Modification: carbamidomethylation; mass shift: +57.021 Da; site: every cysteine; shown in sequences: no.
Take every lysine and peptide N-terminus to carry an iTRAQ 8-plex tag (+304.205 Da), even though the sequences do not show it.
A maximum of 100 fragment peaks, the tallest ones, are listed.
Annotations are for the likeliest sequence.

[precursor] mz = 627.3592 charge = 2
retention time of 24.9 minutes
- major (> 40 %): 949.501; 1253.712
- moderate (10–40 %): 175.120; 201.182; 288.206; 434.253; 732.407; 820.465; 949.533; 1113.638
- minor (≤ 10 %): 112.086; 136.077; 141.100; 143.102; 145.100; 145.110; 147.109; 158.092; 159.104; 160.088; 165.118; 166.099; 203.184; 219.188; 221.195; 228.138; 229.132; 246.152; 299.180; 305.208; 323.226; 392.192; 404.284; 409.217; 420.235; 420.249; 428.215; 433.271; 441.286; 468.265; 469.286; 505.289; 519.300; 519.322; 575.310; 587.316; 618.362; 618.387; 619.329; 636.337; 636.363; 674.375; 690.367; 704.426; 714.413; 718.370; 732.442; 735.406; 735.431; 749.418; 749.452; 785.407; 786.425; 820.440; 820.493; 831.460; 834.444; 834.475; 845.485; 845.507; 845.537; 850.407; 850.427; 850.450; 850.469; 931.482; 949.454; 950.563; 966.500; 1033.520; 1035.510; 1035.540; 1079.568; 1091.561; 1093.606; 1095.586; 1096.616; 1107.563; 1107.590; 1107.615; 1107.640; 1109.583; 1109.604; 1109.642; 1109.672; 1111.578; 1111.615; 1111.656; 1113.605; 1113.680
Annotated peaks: y1 175.120, y2 246.152, y3 409.217, y5 636.337, y6 749.418, y7 820.465, b1 434.253, b2 505.289, b3 618.387, b4 732.407, b5 845.507, y1-NH3 158.092, y2-NH3 229.132, y3-NH3 392.192, y5-NH3 619.329, b4-H2O 714.413, parent-H2O^2+ 618.362, parent 1253.712, R-NH3 immonium 112.086, Y immonium 136.077, whole tag 305.208
Rank 1: EALNIYAR
ID confidence: very strong, 99%
Modifications: only the fixed ones
Theoretical neutral mass: 1252.7082 Da
Precursor error: -3.5 ppm
Share of listed intensity explained: 35%
Bond coverage: 7 of 7
Protein: Tetratricopeptide repeat protein 7 N-terminal domain-containing protein (TTC7B, A0ABI7Z9F3)
Measured neutral mass: 1252.704 Da

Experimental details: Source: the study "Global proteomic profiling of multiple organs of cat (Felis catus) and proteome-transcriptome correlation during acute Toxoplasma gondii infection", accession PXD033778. Sample source (organism): Felis catus. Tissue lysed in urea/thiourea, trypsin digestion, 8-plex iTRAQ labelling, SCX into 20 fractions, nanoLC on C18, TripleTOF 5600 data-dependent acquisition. Sample conditions: time: 7 days post-infection. Peptides were generated by digestion with trypsin. The data come from TripleTOF 5600.